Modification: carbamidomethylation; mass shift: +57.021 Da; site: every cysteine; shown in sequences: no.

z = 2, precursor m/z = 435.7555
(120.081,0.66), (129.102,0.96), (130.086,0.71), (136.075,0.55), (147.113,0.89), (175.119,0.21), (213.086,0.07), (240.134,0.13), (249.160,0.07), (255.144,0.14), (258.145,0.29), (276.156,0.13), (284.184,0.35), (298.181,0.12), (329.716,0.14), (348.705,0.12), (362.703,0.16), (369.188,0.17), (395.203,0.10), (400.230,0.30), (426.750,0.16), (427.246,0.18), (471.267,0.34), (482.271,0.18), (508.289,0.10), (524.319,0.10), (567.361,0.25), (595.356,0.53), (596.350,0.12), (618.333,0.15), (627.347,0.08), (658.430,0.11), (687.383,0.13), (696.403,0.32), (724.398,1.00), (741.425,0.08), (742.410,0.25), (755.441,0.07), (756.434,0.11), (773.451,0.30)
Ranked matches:
- PDRLLEK (secure)
Mass error: -0.7 ppm
Observed mass: 869.496 Da
Cleavage: one end was not made by the enzyme
Annotation:
mz,ion
129.102,y(1)-H2O
130.086,y(1)-NH3
147.113,y(1)
213.086,b(2)
258.145,y(2)-H2O
276.156,y(2)
298.181,b(5)(2+)
329.716,y(5)(2+)
362.703,b(6)(2+)
369.188,b(3)
426.750,precursor-H2O(2+)
427.246,precursor-NH3(2+)
482.271,b(4)
567.361,a(5)
595.356,b(5)
658.430,y(5)
696.403,a(6)
724.398,b(6)
755.441,y(6)-H2O
773.451,y(6)

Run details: The biological material was derived from Dicentrarchus labrax. The sample: material: blood serum. Protease used: trypsin. Data were collected on Orbitrap Exploris 480.